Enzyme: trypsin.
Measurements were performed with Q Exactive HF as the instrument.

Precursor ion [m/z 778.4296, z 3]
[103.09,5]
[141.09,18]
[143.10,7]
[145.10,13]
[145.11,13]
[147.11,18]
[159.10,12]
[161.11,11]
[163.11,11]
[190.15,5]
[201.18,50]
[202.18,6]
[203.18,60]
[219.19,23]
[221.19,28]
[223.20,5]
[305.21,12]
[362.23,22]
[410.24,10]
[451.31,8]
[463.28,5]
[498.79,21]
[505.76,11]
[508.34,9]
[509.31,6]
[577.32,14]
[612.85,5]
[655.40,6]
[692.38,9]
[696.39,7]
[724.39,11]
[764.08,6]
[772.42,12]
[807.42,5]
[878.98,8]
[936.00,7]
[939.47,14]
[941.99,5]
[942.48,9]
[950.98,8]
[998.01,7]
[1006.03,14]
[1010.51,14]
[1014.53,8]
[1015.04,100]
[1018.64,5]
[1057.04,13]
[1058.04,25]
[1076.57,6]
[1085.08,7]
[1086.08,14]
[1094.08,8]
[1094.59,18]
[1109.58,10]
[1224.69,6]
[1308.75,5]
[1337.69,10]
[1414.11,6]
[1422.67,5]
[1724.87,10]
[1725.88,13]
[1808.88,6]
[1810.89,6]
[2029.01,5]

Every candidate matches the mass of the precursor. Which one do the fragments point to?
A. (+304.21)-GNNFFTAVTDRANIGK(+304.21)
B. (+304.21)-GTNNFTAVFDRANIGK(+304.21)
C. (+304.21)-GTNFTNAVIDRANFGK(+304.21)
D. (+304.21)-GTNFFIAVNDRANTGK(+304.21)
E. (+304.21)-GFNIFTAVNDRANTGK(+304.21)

C, namely (+304.21)-GTNFTNAVIDRANFGK(+304.21). How many b and y ions does each candidate match? 4 for A, 13 for B, 17 for C, 9 for D and 5 for E.

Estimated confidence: near certain
Fragment assignments: 362.23 [b1], 498.79 [y6²⁺], 1094.59 [y7-NH3], 939.47 [b6], 577.32 [b3], 1010.51 [b7], 772.42 [precursor-H2O³⁺], 305.21 [intact tag], 724.39 [b4], 1337.69 [b10], 1109.58 [b8], 942.48 [b15²⁺ 13C], 508.34 [y2], 878.98 [y13²⁺], 451.31 [y1], 936.00 [y14²⁺], 696.39 [a4], 1224.69 [y8], 655.40 [y3], 463.28 [b2], 941.99 [b15²⁺], 807.42 [b5-H2O], 612.85 [y8²⁺]